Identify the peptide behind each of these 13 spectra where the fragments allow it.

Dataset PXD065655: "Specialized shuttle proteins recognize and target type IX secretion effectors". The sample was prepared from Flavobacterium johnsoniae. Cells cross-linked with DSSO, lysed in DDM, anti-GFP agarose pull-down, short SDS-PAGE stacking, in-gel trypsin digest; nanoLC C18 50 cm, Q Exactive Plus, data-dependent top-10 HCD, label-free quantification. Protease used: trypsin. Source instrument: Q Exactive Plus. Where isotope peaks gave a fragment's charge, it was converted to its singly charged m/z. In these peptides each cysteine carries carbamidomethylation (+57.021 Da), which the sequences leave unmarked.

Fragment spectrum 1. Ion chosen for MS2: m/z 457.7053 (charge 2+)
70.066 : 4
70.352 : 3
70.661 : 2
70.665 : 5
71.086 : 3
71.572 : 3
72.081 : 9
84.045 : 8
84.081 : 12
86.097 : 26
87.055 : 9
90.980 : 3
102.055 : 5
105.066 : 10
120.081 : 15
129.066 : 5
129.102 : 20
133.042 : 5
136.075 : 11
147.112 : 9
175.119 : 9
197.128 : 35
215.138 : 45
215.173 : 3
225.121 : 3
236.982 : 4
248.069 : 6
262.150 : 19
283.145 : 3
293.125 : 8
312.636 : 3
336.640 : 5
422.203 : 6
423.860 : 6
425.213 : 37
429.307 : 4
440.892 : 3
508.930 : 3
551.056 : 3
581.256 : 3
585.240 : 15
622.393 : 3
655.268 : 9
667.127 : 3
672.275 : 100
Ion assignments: Imm-E-H2O 84.045, Imm-L/I 86.097, a1 102.055, Imm-C(cam) 133.042, Imm-Y 136.075, y1 175.119, a2 215.138, b2-H2O 225.121, int(SC) 248.069, y2 262.150, y4++ 293.125, y5++ 336.640, y3 425.213, y4 585.240, y5 672.275
Possible peptides:
  EISCYSR 0.99

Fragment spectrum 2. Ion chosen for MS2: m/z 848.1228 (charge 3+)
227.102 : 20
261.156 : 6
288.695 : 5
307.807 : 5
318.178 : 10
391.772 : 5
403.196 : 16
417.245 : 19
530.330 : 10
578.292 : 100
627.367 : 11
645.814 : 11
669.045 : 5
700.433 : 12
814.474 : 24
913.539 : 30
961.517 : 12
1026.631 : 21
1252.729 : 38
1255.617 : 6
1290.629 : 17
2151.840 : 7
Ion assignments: int(PE) 227.102, y2 261.156, y3 318.178, b4-H2O 403.196, y4 417.245, y5 530.330, y7 700.433, y8 814.474, y9 913.539, y10 1026.631, y12 1252.729, b12 1290.629
Possible peptides:
  YGISIGQLESQNPEIVNGLIVGNK 0.90

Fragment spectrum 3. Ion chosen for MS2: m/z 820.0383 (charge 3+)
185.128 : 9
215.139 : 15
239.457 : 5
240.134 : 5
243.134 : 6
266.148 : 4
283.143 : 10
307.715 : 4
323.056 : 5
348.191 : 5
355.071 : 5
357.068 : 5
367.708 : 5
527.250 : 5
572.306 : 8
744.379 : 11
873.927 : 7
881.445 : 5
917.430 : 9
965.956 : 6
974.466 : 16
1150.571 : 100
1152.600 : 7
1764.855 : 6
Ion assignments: y7 881.445, y10 1150.571
Possible peptides:
  TDNDYNTSNPSVPTAEQISNYK 0.60

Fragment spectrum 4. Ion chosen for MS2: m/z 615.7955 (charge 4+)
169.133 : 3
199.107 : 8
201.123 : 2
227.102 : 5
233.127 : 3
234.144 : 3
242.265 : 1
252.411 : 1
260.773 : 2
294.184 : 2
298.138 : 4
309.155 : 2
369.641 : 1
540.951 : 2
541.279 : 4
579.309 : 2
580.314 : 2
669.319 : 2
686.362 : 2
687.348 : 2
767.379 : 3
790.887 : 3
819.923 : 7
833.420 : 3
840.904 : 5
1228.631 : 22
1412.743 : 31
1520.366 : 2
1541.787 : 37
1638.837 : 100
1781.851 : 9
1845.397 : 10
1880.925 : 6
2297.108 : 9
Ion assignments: a2 233.127, y2 294.184, y6 686.362, y15++ 840.904, y16 1781.851, y17 1880.925, y21 2297.108
Possible peptides:
  YPATM(+15.99)VTTGDHDDRVVPAHSFK 0.90

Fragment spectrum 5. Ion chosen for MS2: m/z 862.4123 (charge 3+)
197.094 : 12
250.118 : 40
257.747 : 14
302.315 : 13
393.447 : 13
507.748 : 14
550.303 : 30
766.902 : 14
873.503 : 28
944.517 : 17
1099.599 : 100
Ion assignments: a2 250.118, y10++ 550.303, y8 873.503, y10 1099.599
Possible peptides:
  NYPAFLMGDFNSEPETAQIAEIK 0.60

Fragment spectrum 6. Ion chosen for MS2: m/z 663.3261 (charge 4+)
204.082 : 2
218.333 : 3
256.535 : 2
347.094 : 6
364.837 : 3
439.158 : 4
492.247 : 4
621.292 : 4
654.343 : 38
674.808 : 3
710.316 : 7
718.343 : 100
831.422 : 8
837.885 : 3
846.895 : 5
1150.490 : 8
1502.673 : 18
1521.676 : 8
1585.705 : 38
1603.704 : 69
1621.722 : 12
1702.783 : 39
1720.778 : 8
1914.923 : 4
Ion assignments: b4 439.158, y4 492.247, y5 621.292, y6-CH4SO 654.343, b13++ 674.808, b14++ 710.316, y6 718.343, y7 831.422, b11 1150.490, b15-H2O 1502.673, b16-H2O 1603.704, b16 1621.722, b17-H2O 1702.783, b17 1720.778, b19-H2O 1914.923
Possible peptides:
  DDAHGFGALEHPTATTVVLPETM(+15.99)PK 0.90

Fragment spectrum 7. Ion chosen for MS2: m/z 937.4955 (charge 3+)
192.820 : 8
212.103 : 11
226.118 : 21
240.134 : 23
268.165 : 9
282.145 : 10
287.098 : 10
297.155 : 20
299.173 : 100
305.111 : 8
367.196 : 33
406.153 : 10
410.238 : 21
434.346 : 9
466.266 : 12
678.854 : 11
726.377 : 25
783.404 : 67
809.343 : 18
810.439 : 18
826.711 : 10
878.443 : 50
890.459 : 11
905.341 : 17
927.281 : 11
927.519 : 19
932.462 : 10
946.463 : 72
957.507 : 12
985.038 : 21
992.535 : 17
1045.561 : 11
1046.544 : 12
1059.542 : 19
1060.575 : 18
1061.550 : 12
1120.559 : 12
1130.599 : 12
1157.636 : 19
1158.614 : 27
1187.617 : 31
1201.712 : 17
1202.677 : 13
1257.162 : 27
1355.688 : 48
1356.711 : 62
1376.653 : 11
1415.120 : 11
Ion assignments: int(PAG) 226.118, int(PAV) 268.165, b3-NH3 282.145, int(PAGA) 297.155, b3 299.173, y3 367.196, int(PAGAI) 410.238, y4 466.266, y6 726.377, y7 783.404, y8 946.463, y9 1059.542, y10 1130.599, y11 1187.617, y13 1355.688
Possible peptides:
  NALPAVDADKLFSLPAGAIYGPYVYGK 0.90

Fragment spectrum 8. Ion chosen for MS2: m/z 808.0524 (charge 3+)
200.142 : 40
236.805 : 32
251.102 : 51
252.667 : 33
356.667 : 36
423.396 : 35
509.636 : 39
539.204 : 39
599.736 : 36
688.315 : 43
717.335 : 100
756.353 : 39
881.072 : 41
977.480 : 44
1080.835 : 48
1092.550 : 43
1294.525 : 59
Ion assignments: y7 717.335, y9 977.480, y12 1294.525
Possible peptides:
  VNEANLIFNIDSDLM(+15.99)TGADEPK 0.60

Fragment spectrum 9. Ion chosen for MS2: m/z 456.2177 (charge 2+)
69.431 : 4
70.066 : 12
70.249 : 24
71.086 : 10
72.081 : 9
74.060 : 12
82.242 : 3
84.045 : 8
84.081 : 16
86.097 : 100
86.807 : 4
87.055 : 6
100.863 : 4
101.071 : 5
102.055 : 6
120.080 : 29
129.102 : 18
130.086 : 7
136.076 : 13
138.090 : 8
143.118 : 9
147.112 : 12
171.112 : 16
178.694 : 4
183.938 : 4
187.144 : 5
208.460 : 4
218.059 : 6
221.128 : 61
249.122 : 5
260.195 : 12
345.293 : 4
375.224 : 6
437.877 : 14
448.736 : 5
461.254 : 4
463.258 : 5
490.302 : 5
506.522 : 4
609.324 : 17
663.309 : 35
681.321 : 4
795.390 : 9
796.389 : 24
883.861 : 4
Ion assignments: a1 74.060, Imm-K-NH3 84.081, Imm-L/I 86.097, Imm-F 120.080, y1-H2O 129.102, y1-NH3 130.086, y1 147.112, int(GC) 218.059, a2 221.128, b2 249.122, y2 260.195, y3 375.224, y6 663.309
Possible peptides:
  TFGCADLK 0.98

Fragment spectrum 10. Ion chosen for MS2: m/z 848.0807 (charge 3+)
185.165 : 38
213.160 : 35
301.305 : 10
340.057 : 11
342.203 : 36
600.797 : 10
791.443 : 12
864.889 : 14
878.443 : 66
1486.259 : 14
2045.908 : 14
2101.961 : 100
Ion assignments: a2 185.165, b2 213.160, b3 342.203, y15++ 864.889, y18 2101.961
Possible peptides:
  LVEVPYLGMEHQSSVTYGNQYK 0.60

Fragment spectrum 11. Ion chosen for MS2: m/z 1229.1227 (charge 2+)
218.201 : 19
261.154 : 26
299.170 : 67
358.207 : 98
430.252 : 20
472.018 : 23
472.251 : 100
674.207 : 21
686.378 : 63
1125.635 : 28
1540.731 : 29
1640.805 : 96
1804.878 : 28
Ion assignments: y2 261.154, b3 299.170, y3 358.207, y4 472.251, y6 686.378, y16 1640.805
Possible peptides:
  IGQLNQYTGDNQATGPITINPNK 0.90

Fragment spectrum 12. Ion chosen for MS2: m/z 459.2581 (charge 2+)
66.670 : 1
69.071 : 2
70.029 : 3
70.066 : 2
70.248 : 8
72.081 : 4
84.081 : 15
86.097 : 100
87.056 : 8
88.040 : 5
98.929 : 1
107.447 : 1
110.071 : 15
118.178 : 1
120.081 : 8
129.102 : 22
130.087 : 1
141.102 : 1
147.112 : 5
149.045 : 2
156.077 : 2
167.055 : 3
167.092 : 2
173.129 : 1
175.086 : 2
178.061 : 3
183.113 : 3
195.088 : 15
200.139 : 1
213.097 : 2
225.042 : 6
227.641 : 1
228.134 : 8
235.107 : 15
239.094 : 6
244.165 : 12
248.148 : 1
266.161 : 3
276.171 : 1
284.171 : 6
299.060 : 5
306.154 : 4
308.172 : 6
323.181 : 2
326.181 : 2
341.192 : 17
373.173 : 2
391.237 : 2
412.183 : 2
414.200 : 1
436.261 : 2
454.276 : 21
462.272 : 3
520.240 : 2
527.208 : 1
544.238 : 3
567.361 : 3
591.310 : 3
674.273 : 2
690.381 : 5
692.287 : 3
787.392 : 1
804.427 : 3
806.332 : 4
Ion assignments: Imm-P 70.066, Imm-V 72.081, Imm-K-NH3 84.081, Imm-L/I 86.097, Imm-N 87.056, Imm-F 120.081, y1-H2O 129.102, y1-NH3 130.087, y1 147.112, a2 200.139, b2 228.134, y2 244.165, y3 391.237, int(NVEA) 414.200, y4 462.272, y5 591.310, y6 690.381, y7-NH3 787.392, y7 804.427
Possible peptides:
  INVEAFPK 0.99

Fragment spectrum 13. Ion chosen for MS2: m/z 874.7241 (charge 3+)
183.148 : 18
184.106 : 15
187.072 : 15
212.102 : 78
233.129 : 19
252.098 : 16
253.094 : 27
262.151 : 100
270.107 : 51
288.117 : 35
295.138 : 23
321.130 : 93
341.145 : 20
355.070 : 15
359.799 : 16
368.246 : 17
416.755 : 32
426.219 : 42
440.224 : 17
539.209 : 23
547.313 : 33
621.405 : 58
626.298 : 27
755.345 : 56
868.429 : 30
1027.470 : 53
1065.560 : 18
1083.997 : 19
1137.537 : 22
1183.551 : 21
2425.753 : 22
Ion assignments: b2 187.072, b3-H2O 270.107, b3 288.117, b4-H2O 341.145, y3 426.219, y5 626.298, y6 755.345, y7 868.429, y17++ 1083.997, y9-H2O 1183.551
Possible peptides:
  EGTAPNPYYDALEWM(+15.99)IEEAHNR 0.90